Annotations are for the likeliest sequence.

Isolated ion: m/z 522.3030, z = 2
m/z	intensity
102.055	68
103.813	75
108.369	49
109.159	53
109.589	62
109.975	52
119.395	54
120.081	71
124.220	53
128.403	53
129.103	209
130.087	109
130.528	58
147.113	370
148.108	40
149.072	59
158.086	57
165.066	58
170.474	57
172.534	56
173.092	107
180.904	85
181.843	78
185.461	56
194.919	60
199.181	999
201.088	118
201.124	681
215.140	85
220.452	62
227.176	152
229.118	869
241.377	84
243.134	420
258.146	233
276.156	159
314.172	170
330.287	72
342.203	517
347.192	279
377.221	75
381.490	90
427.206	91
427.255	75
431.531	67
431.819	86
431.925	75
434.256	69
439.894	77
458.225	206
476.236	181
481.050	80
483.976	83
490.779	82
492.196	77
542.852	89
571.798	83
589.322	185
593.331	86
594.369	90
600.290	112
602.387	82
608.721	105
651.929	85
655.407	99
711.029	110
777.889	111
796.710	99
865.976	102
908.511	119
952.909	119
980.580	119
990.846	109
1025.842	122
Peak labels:
  199.181 a2
  342.203 b3
  147.113 y1
  347.192 y3
  258.146 y2-18
  129.103 y1-18
  458.225 y4-18
  589.322 y5
  476.236 y4
  314.172 int. LEA
  276.156 y2
  227.176 b2
  130.087 y1-17
  427.255 int. LLEA
  102.055 imm. E
Best hit: LIDLLEAEK
Confidence in the match: 0.99
Formula: C47H82N10O16; Precursor error: +0.4 ppm; Intensity explained: 38%; Cleavages seen: 7 of 8; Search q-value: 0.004; Neutral mass: 1042.591 Da; Residues the ladder does not order: none

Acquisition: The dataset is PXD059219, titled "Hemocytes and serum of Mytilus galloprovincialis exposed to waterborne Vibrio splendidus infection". Organism of origin: Mytilus galloprovincialis. Sample details: run type: fraction series; material: hemocytes; tmt mix: 5 control and 5 Vibrio splendidus infected pools; fraction: high pH fraction 1. Protein cleavage by trypsin. The mass spectrometer was LTQ Orbitrap Elite.